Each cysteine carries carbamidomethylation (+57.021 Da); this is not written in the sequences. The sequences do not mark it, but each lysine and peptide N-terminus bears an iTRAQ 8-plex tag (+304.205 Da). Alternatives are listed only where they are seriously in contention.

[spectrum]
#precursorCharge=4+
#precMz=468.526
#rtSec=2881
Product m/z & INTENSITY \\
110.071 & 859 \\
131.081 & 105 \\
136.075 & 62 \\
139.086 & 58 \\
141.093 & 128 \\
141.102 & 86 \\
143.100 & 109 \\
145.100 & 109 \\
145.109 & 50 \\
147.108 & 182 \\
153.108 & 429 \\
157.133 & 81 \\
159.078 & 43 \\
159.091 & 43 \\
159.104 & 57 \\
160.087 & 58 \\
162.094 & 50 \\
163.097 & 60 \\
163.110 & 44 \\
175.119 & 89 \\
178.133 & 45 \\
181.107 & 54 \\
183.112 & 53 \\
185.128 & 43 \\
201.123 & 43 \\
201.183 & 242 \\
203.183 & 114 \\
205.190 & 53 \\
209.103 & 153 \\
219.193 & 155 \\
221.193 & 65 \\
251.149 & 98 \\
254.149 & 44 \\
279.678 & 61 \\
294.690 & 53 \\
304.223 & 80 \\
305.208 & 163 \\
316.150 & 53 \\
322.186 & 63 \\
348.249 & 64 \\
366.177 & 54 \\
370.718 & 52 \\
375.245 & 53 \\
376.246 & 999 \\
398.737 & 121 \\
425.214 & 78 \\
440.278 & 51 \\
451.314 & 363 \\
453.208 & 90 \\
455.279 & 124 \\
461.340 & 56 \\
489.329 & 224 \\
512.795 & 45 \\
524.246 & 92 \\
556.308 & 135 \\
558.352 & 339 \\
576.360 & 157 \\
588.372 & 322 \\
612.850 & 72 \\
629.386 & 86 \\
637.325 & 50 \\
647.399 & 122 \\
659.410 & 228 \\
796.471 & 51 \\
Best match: ALSALSDLHAHK - 0.99
Formula: C69[13C]14H139N23[15N]2O23 | Calculated mass: 1870.0886 Da | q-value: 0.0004 | Taxon: Homo sapiens | Neutral mass: 1870.075 Da | Termini: one end was not made by the enzyme
Explained peaks: immonium H 110.071, internal AL-28 157.133, internal HA-28 181.107, internal LS-18 183.112, internal AL 185.128, internal LS 201.123, internal HA 209.103, internal LH 251.149, y2^2+ 294.690, internal LSD 316.150, internal LHA 322.186, a1 348.249, internal DLH 366.177, b1 376.246, y4^2+ 398.737, y1 451.314, internal SDLH 453.208, y5^2+ 455.279, a2 461.340, b2 489.329, y6^2+ 512.795, y7^2+ 556.308, b3-18 558.352, b3 576.360, y2 588.372, y8^2+ 612.850, b4-18 629.386, b4 647.399, y3 659.410, y4 796.471

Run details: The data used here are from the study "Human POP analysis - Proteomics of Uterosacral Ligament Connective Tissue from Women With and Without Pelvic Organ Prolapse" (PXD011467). Sample source (organism): Homo sapiens. Protease used: trypsin. MS instrument: Q Exactive.